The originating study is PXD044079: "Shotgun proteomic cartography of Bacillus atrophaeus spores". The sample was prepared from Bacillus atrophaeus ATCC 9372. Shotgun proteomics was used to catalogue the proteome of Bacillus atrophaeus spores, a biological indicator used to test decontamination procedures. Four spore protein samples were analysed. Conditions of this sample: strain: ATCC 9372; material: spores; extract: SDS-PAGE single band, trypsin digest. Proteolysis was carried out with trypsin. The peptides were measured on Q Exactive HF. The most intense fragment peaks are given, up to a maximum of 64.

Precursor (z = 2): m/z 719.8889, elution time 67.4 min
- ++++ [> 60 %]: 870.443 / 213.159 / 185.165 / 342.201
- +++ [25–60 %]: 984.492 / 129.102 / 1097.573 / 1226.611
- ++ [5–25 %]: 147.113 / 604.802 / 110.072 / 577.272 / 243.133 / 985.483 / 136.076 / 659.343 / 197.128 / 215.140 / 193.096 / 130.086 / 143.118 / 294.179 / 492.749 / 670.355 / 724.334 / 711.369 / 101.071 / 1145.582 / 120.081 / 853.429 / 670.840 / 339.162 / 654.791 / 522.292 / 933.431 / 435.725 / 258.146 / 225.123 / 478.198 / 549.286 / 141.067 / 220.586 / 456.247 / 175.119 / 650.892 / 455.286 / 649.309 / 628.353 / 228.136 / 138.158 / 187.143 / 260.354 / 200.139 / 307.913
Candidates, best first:
1. VLEINPNHEVFK | 0.99
Mods: none
Share of listed intensity explained: 77%
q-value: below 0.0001
Protein: Chaperone protein HtpG (htpG, A0ABN3ZK14)
Protein positions: 568-579
Observed mass: 1437.763 Da
Peak labels:
| m/z | ion |
|---|---|
| 870.443 | y7 |
| 213.159 | b2 |
| 185.165 | a2 |
| 342.201 | b3 |
| 984.492 | y8 |
| 129.102 | y1-H2O |
| 1097.573 | y9 |
| 1226.611 | y10 |
| 147.113 | y1 |
| 604.802 | y10-H2O^2 |
| 110.072 | H immonium |
| 577.272 | int PNHEV |
| 243.133 | int LE |
| 659.343 | y5 |
| 215.140 | int LE-CO |
| 130.086 | y1-NH3 |
| 294.179 | y2 |
| 492.749 | y8^2 |
| 670.355 | y11^2 |
| 724.334 | int PNHEVF |
| 711.369 | precursor-NH3^2 |
| 1145.582 | b10 |
| 120.081 | F immonium |
| 853.429 | y7-NH3 |
| 522.292 | y4 |
| 435.725 | y7^2 |
| 225.123 | int LE-H2O |
| 549.286 | y9^2 |
| 455.286 | b4 |
| 228.136 | int IN |
| 200.139 | int IN-CO |